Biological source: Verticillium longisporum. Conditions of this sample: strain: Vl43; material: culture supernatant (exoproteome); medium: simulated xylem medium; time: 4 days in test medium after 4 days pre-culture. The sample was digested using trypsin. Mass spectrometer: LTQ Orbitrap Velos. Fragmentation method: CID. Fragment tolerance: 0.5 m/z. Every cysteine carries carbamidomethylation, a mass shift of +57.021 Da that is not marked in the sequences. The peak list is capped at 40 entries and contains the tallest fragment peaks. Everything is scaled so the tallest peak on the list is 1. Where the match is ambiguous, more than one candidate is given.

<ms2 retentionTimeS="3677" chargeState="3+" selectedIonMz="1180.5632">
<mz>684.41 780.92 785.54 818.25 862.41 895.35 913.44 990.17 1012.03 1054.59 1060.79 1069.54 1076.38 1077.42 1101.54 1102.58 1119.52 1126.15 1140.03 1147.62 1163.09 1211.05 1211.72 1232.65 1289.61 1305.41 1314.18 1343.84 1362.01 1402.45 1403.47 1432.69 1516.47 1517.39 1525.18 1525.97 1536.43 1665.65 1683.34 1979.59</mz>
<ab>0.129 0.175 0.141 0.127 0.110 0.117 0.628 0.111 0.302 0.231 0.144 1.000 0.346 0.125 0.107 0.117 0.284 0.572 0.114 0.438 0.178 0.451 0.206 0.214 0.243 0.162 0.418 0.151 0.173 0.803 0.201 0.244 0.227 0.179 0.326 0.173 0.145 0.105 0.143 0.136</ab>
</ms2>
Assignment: AASNFPTESTLGLIDGNQYGAN[Deamidated]GLAYGATNTFFR
Est. probability: 0.85
Modifications: deamidation on N22 | Molecular formula: C157H231N41O53 | Calculated monoisotopic mass: 3538.6641 Da | Precursor mass error: +1.0 ppm | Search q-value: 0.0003 | Measured neutral mass: 3538.668 Da
What each peak is: 1069.54 (y20^2) | 913.44 (y8) | 1126.15 (y21^2) | 1211.05 (y23^2) | 1147.62 (y10) | 1314.18 (b26^2) | 1076.38 (y9) | 1525.18 (y29^2) | 1012.03 (y19^2) | 1119.52 (b11) | 1432.69 (y13) | 1289.61 (b13) | 1054.59 (b21^2) | 1232.65 (b25^2) | 780.92 (y15^2) | 1362.01 (y26^2) | 1536.43 (b31^2) | 1683.34 (b33^2) | 785.54 (y6) | 684.41 (y5) | 818.25 (b8) | 1077.42 (y9 iso1) | 895.35 (y8-H2O) | 1102.58 (b11-NH3) | 862.41 (y16^2) | 1101.54 (b11-H2O)